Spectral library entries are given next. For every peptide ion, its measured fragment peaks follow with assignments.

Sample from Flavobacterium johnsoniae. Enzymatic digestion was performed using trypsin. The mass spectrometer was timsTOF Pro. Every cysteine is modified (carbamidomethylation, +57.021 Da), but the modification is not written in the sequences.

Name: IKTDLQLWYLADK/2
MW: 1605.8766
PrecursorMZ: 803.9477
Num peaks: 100
270.1172 9
275.1372 9
288.1366 6
312.1275 9
315.1225 6
322.1550 6
329.1732 4
331.1672 9
343.2223 10
350.1480 9
355.2153 6
386.1633 18
398.1758 8
400.2165 9
406.2516 5
419.7023 10
440.2591 5 b4-H2O
446.2580 13 y4
446.2693 15
452.2174 11
454.1895 9
455.2295 5
457.2589 5
458.2549 5 b4
486.2527 5
494.2220 6
499.2532 31
512.2584 14
526.2881 13
544.3210 6
553.3317 5 b5-H2O
555.7966 9
566.2346 5
567.2147 6
571.3101 17
571.3471 11 b5
578.3260 6
580.2660 9
580.3156 7
584.2398 5
586.3199 6
592.2589 7
609.3144 20 y5
615.2854 37
626.2889 14
638.3610 5
654.3837 6
654.8132 7
655.8144 11
663.8234 11
666.3675 5
669.3303 5
681.3552 16
686.3263 100
690.4117 4
697.3271 23
699.3319 6
699.4091 16 b6
719.3557 5
729.8885 8
732.8734 9
738.4009 9 y12-H2O++
739.8560 10
762.3791 5
770.4101 7
782.4338 13
788.4825 5
795.2868 4
795.4020 29 y6
799.4134 83
810.4095 6
813.4935 9
883.5163 6
908.4917 28 y7
951.5290 4
967.5392 4
971.5626 8
985.4816 6
986.5059 5
997.5031 12
998.4785 10
999.4966 21
999.5396 7
1003.5295 12
1036.5552 20 y8
1044.5105 5
1069.5116 12
1079.8506 9
1121.8961 4
1150.0057 4
1208.6385 5
1246.7155 4
1265.6853 5
1321.6746 4
1329.6827 5
1365.7075 24 y11
1493.8138 22 y12
1495.7427 23
1588.8630 45
1608.8876 81
Assignment confidence: 99%

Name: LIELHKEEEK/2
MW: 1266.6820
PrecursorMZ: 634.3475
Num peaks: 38
245.1675 8
307.1455 7
356.2167 5 b3
357.2118 4
441.3031 1
457.7467 9
512.7653 5
517.2320 7
522.2645 7
534.2308 5
545.3080 2
570.7919 8
578.3109 7
578.3669 10 a5
582.7940 5
606.3578 5 b5
607.2979 4
616.8292 7
619.3212 6
625.3336 7 parent-H2O++
626.1416 5
626.3516 9
637.5173 4
653.2784 7
662.3364 9 y5
693.3275 5
734.4520 3 b6
737.0591 1
766.3807 2
799.3897 8 y6
896.4318 2
912.4899 3
994.5547 2
1023.4816 4
1023.5170 3
1041.5146 12 y8
1044.1218 3
1267.6937 100
Assignment confidence: 99%

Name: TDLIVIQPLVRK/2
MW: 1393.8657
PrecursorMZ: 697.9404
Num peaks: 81
213.1636 1
217.0794 8 b2
228.1330 1
242.1494 1 int(IQ)
274.1872 1
302.1695 3 a3
312.1522 4 b3-H2O
314.2068 1
316.1480 2
322.1778 1
330.1637 56 b3
341.2157 1 int(VIQ)
342.1992 1 int(DLI)
384.2296 1
401.2372 2
402.2727 2
415.2560 11 a4
425.2406 3 b4-H2O
429.2334 11
430.1803 1
430.2230 1
439.2165 1
439.3293 1 int(LIVI)
440.3313 2
441.2664 1
443.2495 33 b4
484.3191 10
511.3128 4
514.3205 6 a5
524.3109 2 b5-H2O
525.8531 1
528.3288 1
529.3460 2
533.3579 2 y9++
533.3731 2
533.8638 5
542.3156 34 b5
543.3682 2
554.3531 3
556.3275 1
583.4248 1
591.9006 1
595.3867 3 y5-NH3
612.3786 10
612.4199 59 y5
627.3967 2
636.4092 1
647.4124 3 y11++
655.4066 8 b6
668.3925 1
670.3812 5
683.4393 1
684.3911 2
688.4368 1
706.4470 3
723.4570 4 y6-NH3
725.4634 2
740.4778 66 y6
783.4614 3 b7
808.5284 1
823.5471 2
824.5190 1
826.5454 2
836.5250 3
836.5346 1 y7-NH3
853.5613 80 y7
901.0838 2
933.4385 4
933.7676 4
934.0983 1
934.6100 6
937.6114 2
952.6270 6
952.6306 76 y8
1065.7145 7 y9
1066.7161 10
1079.9911 1
1178.7966 19 y10
1294.8301 1
1394.8741 100 parent
1397.9214 2
Assignment confidence: 99%